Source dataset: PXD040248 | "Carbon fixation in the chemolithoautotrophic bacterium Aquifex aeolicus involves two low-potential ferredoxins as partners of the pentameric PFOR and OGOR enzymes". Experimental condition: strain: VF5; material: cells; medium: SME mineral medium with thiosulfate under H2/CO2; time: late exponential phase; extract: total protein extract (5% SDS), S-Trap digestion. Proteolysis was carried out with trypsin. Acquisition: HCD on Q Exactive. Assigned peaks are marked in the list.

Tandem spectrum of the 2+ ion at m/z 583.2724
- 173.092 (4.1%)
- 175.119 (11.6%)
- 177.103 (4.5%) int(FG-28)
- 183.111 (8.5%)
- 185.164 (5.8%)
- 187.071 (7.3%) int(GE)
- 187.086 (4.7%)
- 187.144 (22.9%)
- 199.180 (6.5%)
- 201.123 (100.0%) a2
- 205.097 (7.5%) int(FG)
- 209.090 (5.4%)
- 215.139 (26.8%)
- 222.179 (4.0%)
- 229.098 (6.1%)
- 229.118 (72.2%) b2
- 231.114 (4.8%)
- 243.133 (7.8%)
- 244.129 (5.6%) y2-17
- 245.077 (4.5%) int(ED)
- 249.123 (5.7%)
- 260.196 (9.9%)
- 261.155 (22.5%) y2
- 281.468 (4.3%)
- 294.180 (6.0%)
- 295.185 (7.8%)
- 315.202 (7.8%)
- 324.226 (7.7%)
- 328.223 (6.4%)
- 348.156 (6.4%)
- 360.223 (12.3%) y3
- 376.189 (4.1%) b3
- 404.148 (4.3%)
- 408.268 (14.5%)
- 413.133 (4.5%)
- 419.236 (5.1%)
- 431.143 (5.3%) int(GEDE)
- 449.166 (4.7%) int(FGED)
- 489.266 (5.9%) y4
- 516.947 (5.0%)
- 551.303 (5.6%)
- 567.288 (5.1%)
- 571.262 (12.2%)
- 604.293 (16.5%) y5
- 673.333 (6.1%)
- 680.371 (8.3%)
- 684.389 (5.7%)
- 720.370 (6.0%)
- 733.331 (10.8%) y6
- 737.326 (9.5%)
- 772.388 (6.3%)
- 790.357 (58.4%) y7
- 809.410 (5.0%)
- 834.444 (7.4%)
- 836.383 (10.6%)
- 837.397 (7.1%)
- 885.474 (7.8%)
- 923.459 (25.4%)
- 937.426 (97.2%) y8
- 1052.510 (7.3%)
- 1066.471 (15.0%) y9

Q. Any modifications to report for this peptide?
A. No, none to report.

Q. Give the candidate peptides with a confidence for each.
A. VEFGEDEVNK
Match confidence: 99%

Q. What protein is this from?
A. RNA 2',3'-cyclic phosphodiesterase (aq_768, O66967), residues 154 to 163.